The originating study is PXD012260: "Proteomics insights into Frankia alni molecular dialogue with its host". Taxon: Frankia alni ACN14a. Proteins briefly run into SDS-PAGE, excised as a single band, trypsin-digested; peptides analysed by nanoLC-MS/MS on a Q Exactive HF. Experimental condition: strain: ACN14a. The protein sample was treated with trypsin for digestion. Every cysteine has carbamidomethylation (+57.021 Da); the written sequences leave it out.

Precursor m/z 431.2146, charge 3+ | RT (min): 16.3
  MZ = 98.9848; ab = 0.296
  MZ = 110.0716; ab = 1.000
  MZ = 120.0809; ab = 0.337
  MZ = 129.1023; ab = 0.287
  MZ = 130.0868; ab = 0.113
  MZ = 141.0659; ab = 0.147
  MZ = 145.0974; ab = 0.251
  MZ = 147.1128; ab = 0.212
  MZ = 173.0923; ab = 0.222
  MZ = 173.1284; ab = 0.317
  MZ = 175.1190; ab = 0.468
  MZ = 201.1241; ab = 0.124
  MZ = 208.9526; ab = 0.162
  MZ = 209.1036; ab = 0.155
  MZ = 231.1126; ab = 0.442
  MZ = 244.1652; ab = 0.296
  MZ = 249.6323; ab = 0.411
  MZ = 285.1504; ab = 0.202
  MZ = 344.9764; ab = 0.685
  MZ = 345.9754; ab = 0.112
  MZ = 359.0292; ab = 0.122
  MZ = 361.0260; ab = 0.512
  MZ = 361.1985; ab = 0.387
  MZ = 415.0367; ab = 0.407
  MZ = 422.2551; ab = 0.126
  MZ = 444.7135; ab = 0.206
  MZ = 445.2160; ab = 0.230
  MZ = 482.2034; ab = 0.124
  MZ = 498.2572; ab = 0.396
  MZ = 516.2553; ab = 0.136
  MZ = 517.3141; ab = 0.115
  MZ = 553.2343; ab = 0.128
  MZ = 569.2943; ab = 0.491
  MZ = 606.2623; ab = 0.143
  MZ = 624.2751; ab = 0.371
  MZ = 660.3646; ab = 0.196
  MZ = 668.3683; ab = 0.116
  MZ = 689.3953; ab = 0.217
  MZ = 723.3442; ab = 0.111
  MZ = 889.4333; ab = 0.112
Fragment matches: 175.1190 (y1 +R), 361.1985 (y2 +W), 498.2572 (y3 +H), 249.6323 (y3 2+), 569.2943 (y4 +A), 285.1504 (y4 2+), 668.3683 (y5 +V), 482.2034 (b5), 553.2343 (b6 +A), 624.2751 (b7 +A), 723.3442 (b8 +V), 606.2623 (b7-H2O), 145.0974 (int. TA-CO), 173.0923 (int. TA), 209.1036 (int. AH), 110.0716 (imm. H)
Top candidate: AGDHTAAVAHWR [0.99]
Modified residues: none; Precursor mass error: +0.2 ppm; Explained intensity: 46%; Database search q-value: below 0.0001; Protein match: Thioredoxin domain-containing protein (FRAAL5492, Q0REI5); Location: 286-297; Protein's organism: Frankia alni; Residues the ladder does not order: A1-T5